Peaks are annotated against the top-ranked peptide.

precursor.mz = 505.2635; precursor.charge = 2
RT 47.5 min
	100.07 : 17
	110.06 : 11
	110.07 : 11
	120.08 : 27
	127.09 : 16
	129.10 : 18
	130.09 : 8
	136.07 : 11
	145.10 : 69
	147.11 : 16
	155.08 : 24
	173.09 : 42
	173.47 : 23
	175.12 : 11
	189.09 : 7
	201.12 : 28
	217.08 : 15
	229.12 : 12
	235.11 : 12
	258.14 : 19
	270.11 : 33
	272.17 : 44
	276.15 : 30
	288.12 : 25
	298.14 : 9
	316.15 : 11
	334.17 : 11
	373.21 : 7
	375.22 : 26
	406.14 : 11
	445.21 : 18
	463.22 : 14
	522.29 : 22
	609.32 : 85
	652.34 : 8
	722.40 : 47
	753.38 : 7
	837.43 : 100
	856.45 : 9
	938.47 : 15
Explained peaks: y1 +K 147.11; y2 +E 276.15; y3 +V 375.22; y4 +F 522.29; y5 +S 609.32; y6 +I 722.40; y7 +D 837.43; y8 +T 938.47; b2 +AT 173.09; b3 +D 288.12; y1-H2O 129.10; y1-NH3 130.09; y2-H2O 258.14; b2-H2O 155.08; b3-H2O 270.11; a2 145.10; internal-TD-CO 189.09; internal-IS 201.12; internal-TD 217.08; internal-DI 229.12; internal-SF 235.11; internal-DIS-H2O 298.14; internal-DIS 316.15; internal-SFV 334.17; internal-DISF 463.22; F immonium 120.08
Best candidate: ATDISFVEK, almost certain
PTMs: none
Molecular formula: C45H72N10O16
Calculated monoisotopic mass: 1008.5128 Da
Error: -0.3 ppm
Species: Labeo rohita
Neutral mass: 1008.512 Da

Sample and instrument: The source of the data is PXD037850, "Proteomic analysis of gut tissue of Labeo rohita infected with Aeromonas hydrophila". Source organism: Labeo rohita. Sample details: material: intestine tissue; treatment: vehicle (PBS injection); time: 48 hours post infection. The protease here was trypsin. Data were collected with HCD fragmentation on Orbitrap Fusion.